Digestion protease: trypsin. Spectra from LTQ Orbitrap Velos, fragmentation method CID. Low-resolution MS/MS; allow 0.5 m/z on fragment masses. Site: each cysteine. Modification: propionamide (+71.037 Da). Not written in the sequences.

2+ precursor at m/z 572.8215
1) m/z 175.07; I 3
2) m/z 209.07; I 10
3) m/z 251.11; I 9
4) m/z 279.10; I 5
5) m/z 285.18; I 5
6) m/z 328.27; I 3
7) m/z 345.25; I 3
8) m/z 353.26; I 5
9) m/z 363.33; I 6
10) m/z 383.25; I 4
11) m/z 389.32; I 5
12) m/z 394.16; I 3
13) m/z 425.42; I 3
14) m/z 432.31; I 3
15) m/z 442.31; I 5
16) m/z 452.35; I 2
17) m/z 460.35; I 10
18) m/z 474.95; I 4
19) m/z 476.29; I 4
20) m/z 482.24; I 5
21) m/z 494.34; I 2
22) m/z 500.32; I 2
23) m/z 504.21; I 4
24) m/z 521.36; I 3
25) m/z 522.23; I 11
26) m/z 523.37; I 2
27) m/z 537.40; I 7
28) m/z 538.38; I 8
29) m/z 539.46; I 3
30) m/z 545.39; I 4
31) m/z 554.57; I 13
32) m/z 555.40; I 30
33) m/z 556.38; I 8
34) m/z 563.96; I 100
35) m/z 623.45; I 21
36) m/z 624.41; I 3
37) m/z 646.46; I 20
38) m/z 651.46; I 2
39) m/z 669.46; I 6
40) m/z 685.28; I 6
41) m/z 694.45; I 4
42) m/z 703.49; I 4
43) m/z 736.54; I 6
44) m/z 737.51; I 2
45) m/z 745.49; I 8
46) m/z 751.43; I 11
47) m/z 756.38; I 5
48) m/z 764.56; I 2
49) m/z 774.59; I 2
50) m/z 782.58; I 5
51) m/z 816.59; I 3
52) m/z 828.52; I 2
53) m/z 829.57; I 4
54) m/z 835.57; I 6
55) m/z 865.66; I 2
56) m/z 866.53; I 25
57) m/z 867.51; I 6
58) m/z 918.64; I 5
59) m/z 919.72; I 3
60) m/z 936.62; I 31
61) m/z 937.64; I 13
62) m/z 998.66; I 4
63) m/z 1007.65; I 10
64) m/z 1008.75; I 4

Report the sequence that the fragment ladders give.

Precursor record: m/z 572.8215 | charge 2+ | neutral mass 1143.628 Da.

Stepping through the y ions from the C-terminus, beginning from water plus a proton (19.018):
y? 363.33: +344.31 = an unassigned stretch
y? 476.29: +112.96 = L/I
y? 736.54: +260.25 = a gap (could be E + M, or F + L/I, or L/I + M(+15.99), or P + Y, in either order)
y? 835.57: +99.03 = V
y? 936.62: +101.05 = T
y? 1007.65: +71.03 = A
Remainder from the last y ion to MH+: 136.99 = H

The b-ion series, read from the N-terminus, with a start of 1.007 (one proton):
b2 209.07: +208.06 = a gap (could be A + H, in either order)
b? 556.38: +347.31 = an unassigned stretch
b? 669.46: +113.08 = L/I
b? 782.58: +113.12 = L/I
b? 998.66: +216.08 = a gap (could be D + T, or E + S, in either order)
Going from the last b ion to the whole peptide (MH+ minus water): 127.97 = K/Q

Between the cleavages of b 556.38 and y 736.54, by the precursor mass: 147.28 = F

What the steps support is HATVFLL{216.08}(K/Q); they leave the rest open. I and L are not distinguished.

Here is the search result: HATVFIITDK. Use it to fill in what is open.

TD accounts for the 216.08 gap (calc. 216.075).
The whole peptide comes to 1143.629 Da, against 1143.628 measured.

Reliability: confident
Explained peaks: [(209.07, "b2"), (345.25, "y3-H2O"), (363.33, "y3"), (476.29, "y4"), (538.38, "b5-H2O"), (539.46, "b5-H2O+i"), (556.38, "b5"), (563.96, "precursor-H2O^2"), (651.46, "b6-H2O"), (669.46, "b6"), (736.54, "y6"), (737.51, "y6+i"), (764.56, "b7-H2O"), (782.58, "b7"), (835.57, "y7"), (865.66, "b8-H2O"), (866.53, "b8-NH3"), (867.51, "b8-NH3+i"), (918.64, "y8-H2O"), (919.72, "y8-H2O+i"), (936.62, "y8"), (937.64, "y8+i"), (998.66, "b9"), (1007.65, "y9"), (1008.75, "y9+i")]